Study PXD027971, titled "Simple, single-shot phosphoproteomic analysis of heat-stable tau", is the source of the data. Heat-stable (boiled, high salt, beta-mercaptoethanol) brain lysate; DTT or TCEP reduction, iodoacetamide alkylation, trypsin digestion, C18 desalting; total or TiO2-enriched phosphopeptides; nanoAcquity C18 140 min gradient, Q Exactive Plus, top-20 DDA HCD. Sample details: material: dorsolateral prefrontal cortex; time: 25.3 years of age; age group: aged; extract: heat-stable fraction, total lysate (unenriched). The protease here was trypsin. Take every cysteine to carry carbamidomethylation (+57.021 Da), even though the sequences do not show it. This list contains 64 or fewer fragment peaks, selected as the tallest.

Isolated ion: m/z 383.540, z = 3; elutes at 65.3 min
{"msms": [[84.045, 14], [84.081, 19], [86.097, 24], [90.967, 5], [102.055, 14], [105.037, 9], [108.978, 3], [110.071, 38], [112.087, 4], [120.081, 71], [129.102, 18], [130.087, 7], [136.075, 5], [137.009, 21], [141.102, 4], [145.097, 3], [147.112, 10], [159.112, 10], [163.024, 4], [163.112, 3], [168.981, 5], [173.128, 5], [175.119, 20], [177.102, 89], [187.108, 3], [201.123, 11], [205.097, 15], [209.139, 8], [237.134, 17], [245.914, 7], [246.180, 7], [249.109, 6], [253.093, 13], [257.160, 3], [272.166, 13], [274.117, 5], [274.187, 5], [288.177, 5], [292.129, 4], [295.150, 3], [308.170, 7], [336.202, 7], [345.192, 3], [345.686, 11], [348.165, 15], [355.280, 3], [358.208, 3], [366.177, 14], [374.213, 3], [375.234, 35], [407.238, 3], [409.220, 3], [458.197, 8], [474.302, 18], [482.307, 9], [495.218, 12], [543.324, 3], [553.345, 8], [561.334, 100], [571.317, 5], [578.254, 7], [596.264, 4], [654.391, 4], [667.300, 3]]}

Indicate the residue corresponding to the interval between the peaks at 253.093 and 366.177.
The spacing comes out at 113.084. That corresponds to leucine or isoleucine (L/I), residue mass 113.084.

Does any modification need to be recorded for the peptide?
No, none to report.

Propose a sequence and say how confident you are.
HDLETAVHVK
Confidence: 0.99

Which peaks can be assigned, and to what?
84.045: imm(E-H2O)
84.081: imm(K-NH3)
86.097: imm(L/I)
102.055: imm(E)
110.071: imm(H)
129.102: y1-H2O
130.087: y1-NH3
147.112: y1
246.180: y2
253.093: b2
308.170: internal-AVH
336.202: internal-VHV
348.165: b3-H2O
366.177: b3
407.238: internal-AVHV
409.220: internal-TAVH
482.307: y4
495.218: b4
553.345: y5
578.254: b5-H2O
596.264: b5
654.391: y6
667.300: b6

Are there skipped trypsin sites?
None.

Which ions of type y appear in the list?
y1, y2, y4, y5 and y6.

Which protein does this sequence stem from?
CAP-Gly domain containing linker protein 2 (CLIP2, I2CUS1, Macaca mulatta), residues 671 to 680; it is shared, with other genes numbering 1.

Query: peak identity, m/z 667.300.
At m/z 667.300: b6, corresponding to the first 6 residues (HDLETA), charge 1+.